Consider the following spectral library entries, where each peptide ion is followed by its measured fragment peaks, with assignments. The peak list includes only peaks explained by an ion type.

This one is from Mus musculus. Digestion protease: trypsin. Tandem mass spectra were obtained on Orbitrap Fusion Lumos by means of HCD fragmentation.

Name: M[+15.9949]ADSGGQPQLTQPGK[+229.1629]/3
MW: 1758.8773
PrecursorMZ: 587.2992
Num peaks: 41
155.082 19 b2-CH4SO
191.085 61 a2
197.128 19 internal LT-H2O
198.124 25 internal QP-CO
215.139 11 internal LT
219.080 74 b2
226.119 264 internal QP
230.114 31 internal TQ
230.170 69 tag ion
265.679 103 y3²⁺
270.108 19 b3-CH4SO
316.096 16 b3-H2O
330.141 20 internal SGGQ
334.107 53 b3
339.203 49 internal PQL
376.276 132 y1
421.139 38 b4
433.297 239 y2
440.251 25 internal PQLT
460.150 16 b5-H2O
471.184 27 b6-CH4SO
478.160 28 b5
512.340 14 y3-H2O
517.171 18 b6-H2O
530.350 999 y3
535.182 45 b6
568.309 13 internal PQLTQ
599.242 76 b7-CH4SO
640.397 34 y4-H2O
641.382 118 y4-NH3
645.230 46 b7-H2O
646.213 39 b7-NH3
658.408 45 y4
663.240 223 b7
759.456 99 y5
760.293 13 b8
824.352 17 b9-CH4SO
854.530 12 y6-H2O
871.323 13 b9-NH3
872.539 33 y6
888.350 46 b9
Confidence: 0.99

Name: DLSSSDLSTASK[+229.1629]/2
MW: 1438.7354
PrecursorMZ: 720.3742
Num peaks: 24
201.123 516 a2
229.118 269 b2
230.170 341 tag ion
272.088 57 internal SSD-H2O
290.098 56 internal SSD
298.140 156 b3-H2O
316.150 167 b3
376.276 400 y1
377.130 162 internal SSSD
385.172 92 b4-H2O
403.184 43 b4
463.308 569 y2
472.204 66 b5-H2O
534.345 369 y3
587.231 51 b6-H2O
605.242 43 b6
635.393 535 y4
704.413 92 y5-H2O
722.425 999 y5
835.508 250 y6
950.536 200 y7
1037.569 177 y8
1124.605 89 y9
1211.635 67 y10
Confidence: 0.99

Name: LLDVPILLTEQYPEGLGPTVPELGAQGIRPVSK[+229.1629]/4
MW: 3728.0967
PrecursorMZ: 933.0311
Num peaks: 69
136.076 48 immonium Y
155.082 24 internal GP
171.113 23 internal GL
181.097 73 internal PT-H2O
183.149 57 internal PI-CO
187.108 25 internal VS
199.108 83 internal PT
199.181 77 a2
211.144 81 internal PI
227.103 107 internal PE
227.176 76 b2
230.170 40 tag ion
231.098 19 internal TE
238.119 84 internal GPT-H2O
240.098 14 internal EQ-H2O
256.130 69 internal GPT
258.109 14 internal EQ
284.124 135 internal PEG
324.229 118 internal PIL
328.187 15 internal LDV
340.187 18 internal PEL
342.203 207 b3
359.157 36 internal TEQ
369.214 56 internal LGPT
376.276 19 y1
397.209 42 internal PEGL
413.276 41 a4
425.240 17 internal LDVP
437.313 66 internal PILL
439.256 24 internal VPEL
441.272 32 b4
454.230 26 internal PEGLG
463.309 25 y2
472.241 16 internal LTEQ
522.220 18 internal TEQY
538.325 34 b5
538.361 21 internal PILLT
621.381 54 y10²⁺
651.408 43 b6
659.430 91 y4
667.403 17 internal PILLTE
677.923 114 y11²⁺
742.445 42 y12²⁺
764.493 31 b7
781.966 18 y13-H2O²⁺
782.460 43 y13-NH3²⁺
790.971 999 y13²⁺
798.504 32 y5-NH3
815.531 15 y5
840.505 81 y14²⁺
877.577 19 b8
891.028 34 y15²⁺
891.530 42 y15²⁺ isotope
931.049 19 y16-NH3²⁺
939.555 183 y16²⁺
940.057 243 y16²⁺ isotope
959.555 19 y17-NH3²⁺
968.065 166 y17²⁺
968.567 229 y17²⁺ isotope
985.636 21 y7
1053.118 27 y19²⁺
1053.620 46 y19²⁺ isotope
1157.663 19 y21-NH3²⁺
1166.166 36 y21²⁺
1166.668 83 y21²⁺ isotope
1241.754 48 y10
1354.838 25 y11
1563.912 18 y13-NH3
1580.934 175 y13
Confidence: 0.99

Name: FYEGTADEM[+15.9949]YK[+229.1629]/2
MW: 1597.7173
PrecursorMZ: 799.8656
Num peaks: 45
120.081 598 immonium F
136.076 799 immonium Y
141.066 29 internal GT-H2O
145.097 23 internal TA-CO
159.076 25 internal GT
169.061 44 internal EG-H2O
173.092 23 internal TA
187.071 36 internal EG
230.170 221 tag ion
245.077 43 internal DE
265.118 93 internal YE-CO
270.109 156 internal EGT-H2O
277.086 22 internal EM[+15.9949]
283.144 999 a2
288.119 89 internal EGT
293.113 151 internal YE
311.139 196 b2
316.114 30 internal ADE
345.140 20 internal GTAD
350.135 65 internal YEG
376.276 530 y1
392.113 35 internal DEM[+15.9949]
422.172 24 b3-H2O
440.182 36 b3
497.203 22 b4
539.339 663 y2
622.376 497 y3-CH4SO
686.375 203 y3
751.419 526 y4-CH4SO
797.406 64 y4-H2O
815.417 169 y4
866.446 661 y5-CH4SO
912.433 18 y5-H2O
930.444 195 y5
937.483 524 y6-CH4SO
983.469 22 y6-H2O
1001.481 126 y6
1038.531 169 y7-CH4SO
1095.552 448 y8-CH4SO
1102.529 31 y7
1141.542 25 y8-H2O
1159.549 83 y8
1224.594 290 y9-CH4SO
1270.584 31 y9-H2O
1288.594 55 y9
Confidence: 0.99

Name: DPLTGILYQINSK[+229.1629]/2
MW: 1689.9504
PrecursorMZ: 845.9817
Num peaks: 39
136.076 344 immonium Y
171.113 85 internal GI
183.149 315 internal PL-CO
185.092 262 a2
211.144 255 internal PL
213.087 410 b2
228.134 146 internal IN
230.170 894 tag ion
272.161 186 internal LTG
284.197 78 internal GIL
292.129 113 internal YQ
294.181 190 internal PLT-H2O
308.161 234 b3-H2O
312.192 160 internal PLT
326.171 258 b3
369.214 167 internal PLTG
376.276 881 y1
385.245 114 internal LTGI
405.214 148 internal LYQ
409.208 126 b4-H2O
427.219 192 b4
463.308 527 y2
466.230 372 b5-H2O
482.297 101 internal PLTGI
484.241 398 b5
569.330 211 a6
577.351 999 y3
597.325 287 b6
690.435 890 y4
710.408 113 b7
801.467 321 y5-NH3
818.494 638 y5
964.530 111 y6-NH3
981.557 997 y6
1077.616 148 y7-NH3
1094.642 897 y7
1207.725 156 y8
1264.747 350 y9
1365.791 191 y10
Confidence: 0.99